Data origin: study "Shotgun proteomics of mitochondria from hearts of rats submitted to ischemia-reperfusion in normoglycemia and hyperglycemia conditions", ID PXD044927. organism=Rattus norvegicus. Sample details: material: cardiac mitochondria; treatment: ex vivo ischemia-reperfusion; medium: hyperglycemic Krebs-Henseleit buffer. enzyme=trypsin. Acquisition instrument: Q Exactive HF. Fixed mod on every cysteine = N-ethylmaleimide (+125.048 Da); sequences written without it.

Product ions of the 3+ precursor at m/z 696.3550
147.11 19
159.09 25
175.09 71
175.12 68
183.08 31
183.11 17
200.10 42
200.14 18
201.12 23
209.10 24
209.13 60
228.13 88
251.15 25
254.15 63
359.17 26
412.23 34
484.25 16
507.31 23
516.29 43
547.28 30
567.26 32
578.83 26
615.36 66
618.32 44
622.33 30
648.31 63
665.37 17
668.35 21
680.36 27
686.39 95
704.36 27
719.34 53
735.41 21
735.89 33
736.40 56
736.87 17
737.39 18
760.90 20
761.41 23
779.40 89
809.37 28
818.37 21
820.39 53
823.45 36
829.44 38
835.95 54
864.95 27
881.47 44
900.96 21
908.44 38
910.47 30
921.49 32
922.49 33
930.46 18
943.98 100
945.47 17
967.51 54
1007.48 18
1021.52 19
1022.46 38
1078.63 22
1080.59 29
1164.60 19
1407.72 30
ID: INMAHLCVIGSHAVNGVAR
Reliability: 90%
Other contenders: none found
Mods: only the fixed ones; Formula: C89H147N29O25S2; Theoretical neutral mass: 2086.0564 Da; Mass error: -6.3 ppm; Share of listed intensity explained: 38%; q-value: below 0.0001; Taxon: Rattus norvegicus; Residues whose order the peaks leave open: I1-N2, C7-V8, N15-A18
Peak identities:
mz,ion
686.39,y(7)+
228.13,b(2)+
175.12,y(1)+
615.36,y(6)+
967.51,y(10)+
516.29,y(5)+
829.44,y(15)++
823.45,y(8)+
412.23,y(8)++
567.26,b(5)+
910.47,y(9)+
1407.72,y(13)+
1080.59,y(11)+
680.36,b(6)+
864.95,y(16)++
704.36,y(13)++
359.17,b(3)+
761.41,y(14)++ iso1
760.90,y(14)++
930.46,y(17)++
1007.48,b(8)+
200.14,a(2)+
736.87,b(13)++
484.25,y(10)++